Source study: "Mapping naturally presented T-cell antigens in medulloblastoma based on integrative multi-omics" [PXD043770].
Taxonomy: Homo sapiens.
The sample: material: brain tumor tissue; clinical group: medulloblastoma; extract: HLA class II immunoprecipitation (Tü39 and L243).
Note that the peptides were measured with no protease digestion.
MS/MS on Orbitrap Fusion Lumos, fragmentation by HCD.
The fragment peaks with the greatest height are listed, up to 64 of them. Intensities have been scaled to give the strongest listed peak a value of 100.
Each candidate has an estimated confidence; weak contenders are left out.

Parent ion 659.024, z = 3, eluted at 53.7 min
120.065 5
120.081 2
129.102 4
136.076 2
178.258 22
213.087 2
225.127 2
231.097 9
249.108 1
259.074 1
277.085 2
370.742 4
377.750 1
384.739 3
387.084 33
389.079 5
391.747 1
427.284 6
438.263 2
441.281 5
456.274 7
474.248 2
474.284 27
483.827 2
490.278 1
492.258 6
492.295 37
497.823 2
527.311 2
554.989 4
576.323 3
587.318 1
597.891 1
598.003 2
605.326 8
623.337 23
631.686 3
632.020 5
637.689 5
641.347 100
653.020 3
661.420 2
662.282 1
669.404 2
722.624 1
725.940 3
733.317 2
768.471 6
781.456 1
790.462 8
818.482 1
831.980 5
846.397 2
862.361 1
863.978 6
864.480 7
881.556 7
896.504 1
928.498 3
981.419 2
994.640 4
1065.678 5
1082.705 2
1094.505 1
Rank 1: (ac)-ASKRALVILAKGAEEM(ox)ET 0.99
Molecular formula: C84H147N23O29S
Calculated monoisotopic mass: 1974.0456 Da
Bonds covered: 10 of 17
From protein: Parkinson disease protein 7 (PARK7, Q99497)
Neutral mass: 1974.050 Da
Annotated peaks:
231.097 → y2-H2O
790.462 → b15^2
864.480 → b16^2 13C
881.556 → b8
768.471 → b7
863.978 → b16^2
1065.678 → b10
120.065 → y1
637.689 → precursor-CH4SO^3
441.281 → b8^2
994.640 → b9
928.498 → b17^2
725.940 → b14^2
653.020 → precursor-H2O^3
384.739 → b7^2
669.404 → b6
497.823 → b9^2
981.419 → y9
661.420 → b13^2
249.108 → y2
1094.505 → y10
781.456 → b15-H2O^2